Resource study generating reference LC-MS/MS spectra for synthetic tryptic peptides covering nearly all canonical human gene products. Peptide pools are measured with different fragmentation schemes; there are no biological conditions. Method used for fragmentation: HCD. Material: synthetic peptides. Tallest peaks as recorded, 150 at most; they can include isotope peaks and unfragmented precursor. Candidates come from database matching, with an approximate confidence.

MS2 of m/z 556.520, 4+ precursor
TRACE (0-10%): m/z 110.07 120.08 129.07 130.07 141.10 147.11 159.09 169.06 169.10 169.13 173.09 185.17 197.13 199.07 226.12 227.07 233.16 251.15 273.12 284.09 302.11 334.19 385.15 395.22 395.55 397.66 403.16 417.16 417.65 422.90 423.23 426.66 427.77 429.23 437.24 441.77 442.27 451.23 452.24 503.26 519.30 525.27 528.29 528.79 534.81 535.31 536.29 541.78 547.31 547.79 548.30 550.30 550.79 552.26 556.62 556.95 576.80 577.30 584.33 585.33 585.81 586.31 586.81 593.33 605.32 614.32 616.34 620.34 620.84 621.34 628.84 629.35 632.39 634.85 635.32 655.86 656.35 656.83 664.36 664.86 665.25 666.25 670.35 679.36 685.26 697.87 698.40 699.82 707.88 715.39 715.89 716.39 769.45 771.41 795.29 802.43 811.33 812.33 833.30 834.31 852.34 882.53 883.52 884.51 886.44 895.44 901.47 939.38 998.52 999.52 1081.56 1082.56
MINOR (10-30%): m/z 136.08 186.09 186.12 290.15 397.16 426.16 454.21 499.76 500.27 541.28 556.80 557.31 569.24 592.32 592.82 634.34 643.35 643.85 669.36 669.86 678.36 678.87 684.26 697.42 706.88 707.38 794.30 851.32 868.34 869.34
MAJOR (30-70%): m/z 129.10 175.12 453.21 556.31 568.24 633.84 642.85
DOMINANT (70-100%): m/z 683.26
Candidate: GKPVHLHIWDTAGQDDYDR 99%
Calculated mass: 2222.0505 Da
Share of listed intensity explained: 64%
Bond coverage: 14 of 18
Measured neutral mass: 2222.051 Da
Assignments: {"683.26": "y5", "453.21": "y3", "568.24": "y4", "642.85": "b11(2+)", "633.84": "b11-H2O(2+)", "175.12": "y1", "643.35": "b11(2+) M+1", "684.26": "y5 M+1", "592.32": "b10(2+)", "678.36": "b12(2+)", "634.34": "b11-H2O(2+) M+1", "186.12": "b2", "290.15": "y2", "678.87": "b12(2+) M+1", "868.34": "y7", "592.82": "b10(2+) M+1", "851.32": "y7-NH3", "706.88": "b13(2+)", "136.08": "Imm-Y", "186.09": "GQ internal", "794.30": "y6-NH3", "426.16": "y7-NH3(2+)", "569.24": "y4 M+1", "707.38": "b13(2+) M+1", "669.36": "b12-H2O(2+)", "397.16": "y6-H2O(2+)", "454.21": "y3 M+1", "697.42": "PVHLHI internal", "643.85": "b11(2+) M+2", "869.34": "y7 M+1", "669.86": "b12-H2O(2+) M+1", "534.81": "b9(2+)", "584.33": "PVHLH internal", "634.85": "b11-H2O(2+) M+2", "811.33": "y6", "129.07": "AG internal", "679.36": "b12(2+) M+2", "593.33": "b10(2+) M+2", "110.07": "Imm-H", "882.53": "b8", "685.26": "y5 M+2", "769.45": "b7", "169.13": "PV-CO internal", "707.88": "b13(2+) M+2", "169.10": "b2-NH3", "197.13": "PV internal", "426.66": "y7-NH3(2+) M+1", "441.77": "b8(2+)", "670.35": "b12-H2O(2+) M+2", "251.15": "b5-H2O(2+)", "159.09": "Imm-W", "535.31": "b9(2+) M+1", "442.27": "b8(2+) M+1", "395.22": "b10(3+)", "397.66": "y6-H2O(2+) M+1", "273.12": "y2-NH3", "665.25": "y5-H2O", "395.55": "b10(3+) M+1", "812.33": "y6 M+1", "632.39": "b6", "385.15": "WDT-H2O internal", "334.19": "PVH internal", "552.26": "HIWD internal", "173.09": "TA internal", "585.33": "PVHLH internal M+1", "302.11": "WD internal", "939.38": "y8", "403.16": "WDT internal", "697.87": "b13-H2O(2+)"}